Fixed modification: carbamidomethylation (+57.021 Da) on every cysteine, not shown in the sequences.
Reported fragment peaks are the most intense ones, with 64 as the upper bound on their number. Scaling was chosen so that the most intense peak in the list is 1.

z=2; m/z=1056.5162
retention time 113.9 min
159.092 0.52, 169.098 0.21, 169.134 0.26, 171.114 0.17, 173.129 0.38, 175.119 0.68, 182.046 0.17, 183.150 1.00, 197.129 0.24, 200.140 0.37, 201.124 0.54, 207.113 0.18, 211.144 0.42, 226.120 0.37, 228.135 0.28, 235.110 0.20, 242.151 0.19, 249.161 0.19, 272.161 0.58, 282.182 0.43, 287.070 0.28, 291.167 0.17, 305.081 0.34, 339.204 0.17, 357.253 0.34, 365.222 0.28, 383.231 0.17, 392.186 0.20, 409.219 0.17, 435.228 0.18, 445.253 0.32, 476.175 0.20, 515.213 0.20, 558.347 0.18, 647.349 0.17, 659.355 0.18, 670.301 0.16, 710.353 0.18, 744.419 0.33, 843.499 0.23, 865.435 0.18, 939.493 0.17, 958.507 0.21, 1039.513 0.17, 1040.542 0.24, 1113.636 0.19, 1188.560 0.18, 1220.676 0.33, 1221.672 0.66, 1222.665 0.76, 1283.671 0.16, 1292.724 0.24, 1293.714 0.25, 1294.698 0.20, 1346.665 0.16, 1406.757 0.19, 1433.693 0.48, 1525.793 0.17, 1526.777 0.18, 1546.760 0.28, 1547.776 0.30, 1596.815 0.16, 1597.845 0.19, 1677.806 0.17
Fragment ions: 159.092 = W immonium, 173.129 = a2, 175.119 = y1, 201.124 = b2, 272.161 = b3, 435.228 = b4, 445.253 = y4, 558.347 = y5, 744.419 = y6, 843.499 = y7, 958.507 = y8, 1346.665 = y12, 1433.693 = y13, 1546.760 = y14, 1547.776 = y14 isotope, 1677.806 = y15
Leading candidate: SLAYMLSD[Dehydrated]AGYDVWLGNVR
Est. probability: 75%
Other candidates: SLAYMLSDAGYD[Dehydrated]VWLGNVR (confidence 5%); another sequence or form (confidence 20%)
The doubt is over which residue is modified.
Neutral mass: 2111.018 Da

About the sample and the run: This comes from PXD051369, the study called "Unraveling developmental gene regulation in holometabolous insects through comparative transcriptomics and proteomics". Source organism: Bombyx mori. Conditions of this sample: material: whole animal; time: egg, freshly laid (white); stage: egg. Digested with trypsin. For these measurements the instrument was Orbitrap Exploris 480 and fragmentation was done by HCD.